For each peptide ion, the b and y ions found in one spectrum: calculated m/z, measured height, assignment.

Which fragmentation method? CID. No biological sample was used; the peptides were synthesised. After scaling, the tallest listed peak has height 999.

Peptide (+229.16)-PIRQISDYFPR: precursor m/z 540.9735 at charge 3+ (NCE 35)
175.119 30 y1
272.172 40 y2
298.708 100 b3²⁺
349.169 20 y5²⁺
362.737 40 b4²⁺
419.240 60 y3
440.307 80 b2
449.227 10 y7²⁺
462.795 40 b6²⁺
513.256 40 y8²⁺
520.309 999 b7²⁺
582.303 669 y4
591.307 10 y9²⁺
596.408 30 b3
601.840 250 b8²⁺
647.849 10 y10²⁺
675.374 250 b9²⁺
697.330 90 y5
723.901 80 b10²⁺
724.467 60 b4
784.362 130 y6
897.446 30 y7
924.583 10 b6
1025.505 30 y8
1202.673 20 b8

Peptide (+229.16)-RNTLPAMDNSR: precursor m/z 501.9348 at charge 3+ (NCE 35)
175.119 130 y1
188.601 10 y3²⁺
193.639 40 b1²⁺
246.114 10 y4²⁺
250.661 40 b2²⁺
262.151 40 y2
301.185 240 b3²⁺
347.153 30 y6²⁺
357.727 250 b4²⁺
376.194 839 y3
386.271 70 b1
395.679 490 y7²⁺
406.253 150 b5²⁺
441.772 270 b6²⁺
452.221 40 y8²⁺
491.221 400 y4
507.292 50 b7²⁺
559.767 20 y10²⁺
564.805 999 b8²⁺
601.362 90 b3
621.827 40 b9²⁺
622.261 410 y5
665.343 380 b10²⁺
693.298 150 y6
714.446 160 b4
790.351 659 y7
882.536 30 b6
903.435 20 y8
1004.483 30 y9

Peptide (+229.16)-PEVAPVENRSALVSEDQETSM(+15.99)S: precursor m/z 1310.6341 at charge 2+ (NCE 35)
456.266 160 b2
555.334 200 b3
626.371 200 b4
822.492 40 b6
904.491 40 b15²⁺
942.336 40 y8
951.535 240 b7
962.005 999 b16²⁺
1026.034 80 b17²⁺
1029.368 120 y9
1083.005 40 y20²⁺
1090.555 400 b18²⁺
1128.436 80 y10
1141.079 240 b19²⁺
1184.595 120 b20²⁺
1221.679 240 b9
1258.113 120 b21²⁺
1492.832 80 b12
1591.901 240 b13
1923.002 120 b16
1994.897 120 y18

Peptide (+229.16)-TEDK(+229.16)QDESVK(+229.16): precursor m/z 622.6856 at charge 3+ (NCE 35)
331.218 30 b1
376.276 150 y1
460.260 90 b2
466.776 20 b4²⁺
475.344 40 y2
530.806 80 b5²⁺
562.376 110 y3
575.287 340 b3
588.319 999 b6²⁺
646.385 569 y7²⁺
652.840 170 b7²⁺
691.419 370 y4
696.356 50 b8²⁺
703.898 70 y8²⁺
745.891 50 b9²⁺
768.419 30 y9²⁺
806.446 50 y5
934.504 20 y6
1175.631 20 b6

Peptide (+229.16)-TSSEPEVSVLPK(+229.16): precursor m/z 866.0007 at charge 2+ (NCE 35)
331.218 50 b1
376.276 150 y1
418.250 40 b2
473.328 999 y2
505.282 80 b3
586.413 200 y3
634.325 589 b4
685.481 50 y4
731.377 30 b5
772.513 360 y5
860.420 20 b6
871.581 30 y6
959.488 180 b7
1000.624 20 y7
1046.520 110 b8
1097.677 480 y8
1145.589 230 b9
1226.719 40 y9
1258.673 739 b10
1313.751 20 y10
1355.726 10 b11
1400.783 40 y11

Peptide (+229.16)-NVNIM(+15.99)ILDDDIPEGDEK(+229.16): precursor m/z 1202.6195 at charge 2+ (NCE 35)
376.276 81 y1
443.282 54 b2
505.318 378 y2
557.324 162 b3
670.409 162 b4
677.367 189 y4
806.409 27 y5
817.444 108 b5
867.919 54 y13²⁺
903.462 999 y6
930.528 108 b6
1016.546 702 y7
1043.612 135 b7
1131.573 405 y8
1158.639 378 b8
1246.600 378 y9
1273.666 243 b9
1361.627 216 y10
1388.693 540 b10
1474.711 189 y11
1501.777 459 b11
1587.795 81 y12
1727.872 108 b13
1734.831 81 y13
1784.894 27 b14
1899.921 162 b15
1961.958 27 y15

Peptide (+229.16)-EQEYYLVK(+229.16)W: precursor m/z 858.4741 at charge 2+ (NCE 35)
359.213 80 b1
487.271 70 b2
562.355 230 y2
616.314 170 b3
661.423 130 y3
756.429 999 b8²⁺
774.508 100 y4
779.377 130 b4
937.571 100 y5
942.441 140 b5
1055.525 190 b6
1100.634 140 y6
1154.593 210 b7
1229.677 60 y7
1357.735 80 y8

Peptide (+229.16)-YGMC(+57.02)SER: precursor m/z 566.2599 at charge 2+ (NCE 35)
175.119 290 y1
304.162 50 y2
391.194 60 y3
393.234 210 b1
450.255 220 b2
551.224 310 y4
581.295 360 b3
682.265 80 y5
739.286 569 y6
741.326 500 b4
828.358 350 b5
957.401 999 b6

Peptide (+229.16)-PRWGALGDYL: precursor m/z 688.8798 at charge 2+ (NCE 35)
295.165 10 y2
399.235 10 b5²⁺
455.777 20 b6²⁺
484.287 10 b7²⁺
541.801 999 b8²⁺
580.298 10 y5
623.333 190 b9²⁺
797.462 20 b5
910.546 20 b6
967.568 10 b7
1082.594 30 b8

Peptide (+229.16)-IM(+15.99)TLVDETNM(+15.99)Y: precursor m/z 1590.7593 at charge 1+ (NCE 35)
490.290 30 b2
591.337 70 b3
704.421 220 b4
788.277 30 y6
803.490 440 b5
918.517 999 b6
1000.429 20 y8
1047.559 500 b7
1101.477 20 y9
1148.607 350 b8
1248.512 50 y10
1262.650 460 b9
1409.685 430 b10

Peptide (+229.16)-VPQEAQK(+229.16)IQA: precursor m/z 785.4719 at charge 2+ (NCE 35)
329.239 440 b1
426.291 20 b2
554.350 30 b3
620.377 240 b7²⁺
621.356 200 y9²⁺
676.919 210 b8²⁺
683.393 90 b4
688.456 70 y4
740.948 190 b9²⁺
754.430 30 b5
816.514 60 y5
882.488 30 b6
887.551 130 y6
1016.594 70 y7
1144.652 20 y8
1241.705 999 y9

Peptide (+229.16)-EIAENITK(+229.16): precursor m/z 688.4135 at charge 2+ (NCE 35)
359.213 749 b1
376.276 450 y1
472.297 599 b2
477.323 609 y2
543.334 440 b3
590.407 320 y3
672.377 609 b4
704.450 599 y4
786.419 509 b5
833.493 440 y5
899.504 460 b6
904.530 999 y6
1000.551 320 b7
1017.614 689 y7

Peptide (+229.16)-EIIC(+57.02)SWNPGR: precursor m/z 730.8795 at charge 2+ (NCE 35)
232.140 25 y2
315.161 86 y5²⁺
329.193 308 y3
358.677 12 y6²⁺
359.213 691 b1
443.236 136 y4
472.297 542 b2
585.381 493 b3
629.315 222 y5
716.347 469 y6
745.412 999 b4
832.444 247 b5
876.378 654 y7
989.462 654 y8
1018.523 296 b6
1102.546 641 y9
1132.566 962 b7
1286.640 160 b9

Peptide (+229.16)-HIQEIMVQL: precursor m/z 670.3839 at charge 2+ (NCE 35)
260.160 90 y2
359.229 80 y3
369.211 20 b4²⁺
425.753 240 b5²⁺
480.313 20 b2
490.269 70 y4
491.273 569 b6²⁺
540.807 519 b7²⁺
603.353 20 y5
604.837 999 b8²⁺
608.372 30 b3
737.414 30 b4
850.498 160 b5
981.539 160 b6
1080.607 380 b7